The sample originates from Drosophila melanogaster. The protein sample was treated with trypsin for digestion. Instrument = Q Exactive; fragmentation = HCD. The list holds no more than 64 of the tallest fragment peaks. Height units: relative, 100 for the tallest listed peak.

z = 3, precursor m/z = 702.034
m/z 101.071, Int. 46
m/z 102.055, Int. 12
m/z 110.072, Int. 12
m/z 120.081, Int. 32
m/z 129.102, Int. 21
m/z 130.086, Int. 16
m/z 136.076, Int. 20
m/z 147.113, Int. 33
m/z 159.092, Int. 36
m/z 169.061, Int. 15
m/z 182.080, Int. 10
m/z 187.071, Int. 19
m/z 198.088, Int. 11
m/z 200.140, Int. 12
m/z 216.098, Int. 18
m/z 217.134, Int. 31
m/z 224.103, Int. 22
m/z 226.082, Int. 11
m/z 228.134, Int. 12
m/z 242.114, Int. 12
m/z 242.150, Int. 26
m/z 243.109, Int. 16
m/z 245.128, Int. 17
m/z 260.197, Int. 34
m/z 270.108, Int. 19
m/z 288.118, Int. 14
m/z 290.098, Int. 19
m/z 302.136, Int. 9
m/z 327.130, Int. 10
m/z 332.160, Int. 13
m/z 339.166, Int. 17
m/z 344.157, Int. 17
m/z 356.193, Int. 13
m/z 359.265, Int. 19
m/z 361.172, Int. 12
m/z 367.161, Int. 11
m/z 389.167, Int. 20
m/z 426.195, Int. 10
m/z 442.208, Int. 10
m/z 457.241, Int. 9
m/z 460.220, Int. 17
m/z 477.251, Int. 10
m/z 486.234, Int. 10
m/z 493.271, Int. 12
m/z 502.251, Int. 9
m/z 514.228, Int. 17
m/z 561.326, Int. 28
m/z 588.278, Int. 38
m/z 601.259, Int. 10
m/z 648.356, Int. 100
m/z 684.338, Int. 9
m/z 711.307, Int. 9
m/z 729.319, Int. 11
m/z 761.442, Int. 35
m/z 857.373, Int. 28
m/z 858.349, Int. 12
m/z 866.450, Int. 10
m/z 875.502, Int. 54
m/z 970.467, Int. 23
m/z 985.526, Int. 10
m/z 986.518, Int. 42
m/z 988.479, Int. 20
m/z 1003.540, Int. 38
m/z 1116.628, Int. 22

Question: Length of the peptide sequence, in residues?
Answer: Peptide length = 19 residues.

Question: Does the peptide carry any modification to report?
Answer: No.

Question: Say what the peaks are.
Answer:
| m/z | ion |
|---|---|
| 147.11 | y1 |
| 260.20 | y2 |
| 359.27 | y3 |
| 561.33 | y5 |
| 648.36 | y6 |
| 761.44 | y7 |
| 1003.54 | y9 |
| 1116.63 | y10 |
| 187.07 | b2 |
| 288.12 | b3 |
| 988.48 | b9 |
| 129.10 | y1-H2O |
| 130.09 | y1-NH3 |
| 985.53 | y9-H2O |
| 986.52 | y9-NH3 |
| 493.27 | y9-H2O++ |
| 169.06 | b2-H2O |
| 270.11 | b3-H2O |
| 367.16 | b4-H2O |
| 514.23 | b5-H2O |
| 601.26 | b6-H2O |
| 729.32 | b7-H2O |
| 857.37 | b8-H2O |
| 970.47 | b9-H2O |
| 102.06 | a1 |
| 198.09 | int. SQ-H2O |
| 200.14 | int. NL-CO |
| 216.10 | int. SQ |
| 217.13 | int. PF-CO |
| 228.13 | int. NL |
| 242.15 | int. QL |
| 243.11 | int. QN |
| 245.13 | int. PF |
| 290.10 | int. SSD |
| 302.14 | int. SDV |
| 332.16 | int. PFS |
| 344.16 | int. SQQ |
| 356.19 | int. LQN |
| 389.17 | int. SSDV |
| 457.24 | int. SQQL |
| 460.22 | int. PFSQ |
| 588.28 | int. PFSQQ |
| 101.07 | immonium Q |
| 120.08 | immonium F |

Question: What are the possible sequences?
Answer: EGTPFSQQLLQNLSSDVLK (confidence 99%)

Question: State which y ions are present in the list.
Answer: y1, y2, y3, y5, y6, y7, y9 and y10.

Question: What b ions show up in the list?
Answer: b2, b3 and b9.

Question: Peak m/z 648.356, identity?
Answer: m/z: 648.356 | Ion: y6 | Description: the last 6 residues (SSDVLK), charge 1+